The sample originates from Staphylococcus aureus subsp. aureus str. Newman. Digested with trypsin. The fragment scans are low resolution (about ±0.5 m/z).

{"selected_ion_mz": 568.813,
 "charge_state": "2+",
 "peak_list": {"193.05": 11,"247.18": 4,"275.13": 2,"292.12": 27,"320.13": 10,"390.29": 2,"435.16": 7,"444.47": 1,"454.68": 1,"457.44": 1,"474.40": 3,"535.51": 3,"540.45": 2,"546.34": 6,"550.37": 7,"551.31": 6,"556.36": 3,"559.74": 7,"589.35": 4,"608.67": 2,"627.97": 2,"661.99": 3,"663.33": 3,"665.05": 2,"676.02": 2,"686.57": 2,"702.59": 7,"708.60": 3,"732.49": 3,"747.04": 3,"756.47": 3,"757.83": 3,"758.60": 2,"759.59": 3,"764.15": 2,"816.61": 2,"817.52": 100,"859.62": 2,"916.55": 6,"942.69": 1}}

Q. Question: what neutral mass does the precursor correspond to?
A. The value is 1135.611 Da, the product of (m/z − 1.00728) and 2.

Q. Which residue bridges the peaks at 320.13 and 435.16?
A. That is a gap of 115.03, so it matches aspartate (D) (residue mass 115.03).

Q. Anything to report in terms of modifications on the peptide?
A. Yes, the peptide is modified: carbamidomethylation on the N-terminus.

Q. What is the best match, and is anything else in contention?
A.
* (cam)-YVDLDTLLK (fairly confident)

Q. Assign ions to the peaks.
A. 193.05 is a1; 292.12 is a2; 320.13 is b2; 435.16 is b3; 474.40 is y4; 589.35 is y5; 663.33 is b5; 702.59 is y6; 817.52 is y7; 916.55 is y8

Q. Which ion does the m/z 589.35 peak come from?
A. The m/z 589.35 peak is y5, meaning the last 5 residues (DTLLK), charge 1+.

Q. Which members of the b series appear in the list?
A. b2, b3 and b5.

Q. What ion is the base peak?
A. m/z: 817.52 | Ion: y7 | Description: the last 7 residues (DLDTLLK), charge 1+